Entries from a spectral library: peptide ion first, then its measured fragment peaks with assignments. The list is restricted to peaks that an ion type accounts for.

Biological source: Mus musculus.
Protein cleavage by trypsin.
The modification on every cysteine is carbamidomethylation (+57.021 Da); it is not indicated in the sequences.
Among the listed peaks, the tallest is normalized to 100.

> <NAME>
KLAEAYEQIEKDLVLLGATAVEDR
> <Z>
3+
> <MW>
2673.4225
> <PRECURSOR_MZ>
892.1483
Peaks
818.3997: 100.0 = y(8) / 931.4841: 52.9 = y(9) / 1044.5677: 51.8 = y(10) / 709.8627: 24.2 = b(12)++ / 175.1190: 23.2 = y(1) / 766.4023: 20.9 = b(13)++ / 1046.5531: 17.7 = b(9) / 761.3779: 17.3 = y(7)
1143.6392: 16.6 = y(11) / 690.3425: 14.3 = y(6) / 1175.5975: 14.1 = b(10) / 933.4665: 11.7 = b(8) / 805.4071: 10.6 = b(7) / 815.9405: 10.4 = b(14)++ / 290.1464: 9.3 = y(2) / 1217.1343: 8.9 = y(22)++
676.3648: 8.8 = b(6) / 136.0755: 8.6 = Imm-Y / 589.2949: 8.6 = y(5) / 872.4779: 8.1 = b(15)++ / 1371.7487: 7.9 = y(13) / 513.3017: 6.6 = b(5) / 1256.7227: 5.5 = y(12) / 201.1235: 5.0 = internal-DL-CO
328.1880: 4.9 = internal-DLV / 442.2698: 4.8 = b(4) / 229.1190: 4.7 = internal-DL / 242.1865: 4.6 = b(2) / 518.2606: 4.3 = y(4) / 700.8612: 4.0 = b(12)-H2O++ / 258.1088: 3.9 = internal-EQ / 313.2241: 3.6 = b(3)
1499.8635: 3.5 = y(14) / 486.2593: 3.4 = internal-IEKD / 1117.0923: 3.3 = y(20)++ / 1273.6761: 3.2 = y(23)++
How sure: 99%

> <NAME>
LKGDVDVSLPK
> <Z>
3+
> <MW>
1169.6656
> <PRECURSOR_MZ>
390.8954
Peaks
244.1653: 100.0 = y(2) / 129.1023: 60.6 = y(1)-H2O / 444.2815: 34.7 = y(4) / 628.3300: 27.6 = b(6) / 147.1127: 23.2 = y(1) / 201.1231: 16.3 = internal-SL / 226.1547: 13.9 = y(2)-H2O / 173.1285: 12.1 = internal-SL-CO
187.1074: 11.4 = internal-VS / 199.1078: 11.4 = b(4)-NH3++ / 130.0863: 11.1 = y(1)-NH3 / 414.2350: 10.6 = b(4) / 543.3446: 10.0 = y(5) / 357.2498: 7.5 = y(3) / 242.1857: 7.4 = b(2) / 513.3021: 7.1 = b(5)
101.1077: 6.1 = Imm-K / 658.3794: 4.7 = y(6) / 207.6213: 4.1 = b(4)++ / 272.1236: 3.9 = internal-GDV / 301.1488: 3.7 = internal-KGD / 485.3047: 3.7 = a(5) / 400.2159: 3.6 = internal-KGDV / 314.6660: 3.5 = b(6)++
215.1006: 3.5 = internal-DV / 169.0958: 3.0 = internal-VS-H2O / 141.1008: 2.9 = b(3)-H2O++ / 183.1111: 2.8 = internal-SL-H2O / 610.3144: 2.4 = b(6)-H2O / 173.0547: 2.3 = internal-GD
How sure: 99%

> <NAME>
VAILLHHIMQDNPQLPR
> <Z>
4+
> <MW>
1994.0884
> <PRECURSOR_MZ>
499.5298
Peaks
305.6869: 100.0 = y(5)++ / 175.1189: 85.8 = y(1) / 385.2551: 85.3 = y(3) / 636.3477: 77.7 = b(11)++ / 610.3659: 73.4 = y(5) / 110.0715: 66.1 = Imm-H / 272.1720: 51.7 = y(2) / 143.1177: 49.3 = a(2)
513.3137: 48.3 = y(4) / 171.1129: 41.2 = b(2) / 157.1334: 39.8 = internal-AI-CO / 226.1184: 31.0 = internal-PQ / 297.1739: 24.9 = y(5)-NH3++ / 101.0713: 23.8 = Imm-Q / 784.4821: 22.2 = b(7) / 255.1454: 21.6 = y(2)-NH3
185.1285: 21.0 = internal-AI / 284.1953: 20.4 = b(3) / 496.2906: 18.4 = y(4)-NH3 / 693.3700: 15.6 = b(12)++ / 251.1494: 13.4 = internal-LH / 223.1542: 13.0 = internal-LH-CO / 501.2902: 12.1 = internal-LLHH / 388.2081: 12.0 = internal-LHH
How sure: 99%

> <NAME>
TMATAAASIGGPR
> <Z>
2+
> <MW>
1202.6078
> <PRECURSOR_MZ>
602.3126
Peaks
971.5258: 100.0 = y(11) / 205.1004: 82.9 = a(2) / 728.4041: 82.9 = y(8) / 799.4410: 69.2 = y(9) / 233.0953: 66.6 = b(2) / 900.4890: 66.1 = y(10) / 657.3674: 58.1 = y(7) / 586.3296: 36.6 = y(6)
304.1322: 22.0 = b(3) / 386.2148: 20.2 = y(4) / 953.5094: 12.5 = y(11)-H2O / 173.0922: 11.3 = internal-AT / 175.1193: 10.9 = y(1) / 387.1688: 9.4 = b(4)-H2O / 226.1194: 9.2 = internal-ATA-H2O / 286.1216: 8.9 = b(3)-H2O
329.1924: 8.3 = y(3) / 145.0973: 7.8 = internal-AT-CO / 499.2965: 7.6 = y(5) / 458.2052: 7.1 = b(5)-H2O / 477.2612: 6.5 = y(11)-H2O++ / 244.1295: 6.4 = internal-ATA / 405.1785: 5.8 = b(4) / 104.0531: 5.5 = Imm-M
155.0810: 5.1 = internal-GP / 255.1436: 4.8 = y(2)-NH3 / 529.2385: 4.4 = b(6)-H2O / 214.1190: 4.3 = internal-AAA / 369.1919: 4.1 = y(4)-NH3 / 482.2732: 4.0 = y(5)-NH3 / 312.1647: 4.0 = y(3)-NH3 / 315.1655: 3.2 = internal-ATAA
127.0864: 3.0 = internal-GP-CO / 272.1719: 3.0 = y(2) / 171.1119: 2.8 = internal-IG / 203.0841: 2.8 = internal-MA
How sure: 99%